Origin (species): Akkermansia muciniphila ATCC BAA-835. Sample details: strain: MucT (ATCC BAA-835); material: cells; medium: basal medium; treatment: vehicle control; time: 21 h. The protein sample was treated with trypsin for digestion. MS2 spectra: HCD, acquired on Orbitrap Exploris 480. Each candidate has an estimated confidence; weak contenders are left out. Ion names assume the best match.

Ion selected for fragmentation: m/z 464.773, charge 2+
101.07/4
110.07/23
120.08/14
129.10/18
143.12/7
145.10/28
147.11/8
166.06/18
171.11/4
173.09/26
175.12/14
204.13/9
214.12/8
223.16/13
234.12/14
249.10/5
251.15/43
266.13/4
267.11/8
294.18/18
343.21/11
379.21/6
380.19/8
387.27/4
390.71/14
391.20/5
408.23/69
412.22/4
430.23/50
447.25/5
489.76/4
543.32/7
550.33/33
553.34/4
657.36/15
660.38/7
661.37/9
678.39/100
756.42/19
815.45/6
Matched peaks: 101.07 Q immonium | 110.07 H immonium | 175.12 y1+ | 223.16 a2+ | 251.15 b2+ | 266.13 int(HQ) | 379.21 b3+ | 387.27 y3+ | 408.23 y6++ | 550.33 y4+ | 661.37 y5-NH3+ | 678.39 y5+ | 815.45 y6+
Peptide candidates: {"LHQYVLR": "99%"}
Elemental formula: C43H69N13O10
Share of listed intensity explained: 49%
Backbone bonds with an ion: 5 of 6
Protein's organism: Akkermansia muciniphila
Neutral mass: 927.531 Da
Stretches of unproven order: V5-L6
Looks chimeric with: TAVNIPEGK/2 at m/z 464.76, with 147.11 y1+ | 173.09 b2+ | 204.13 y2+ | 430.23 y4+ | 543.32 y5+ | 657.36 y6+ | 756.42 y7+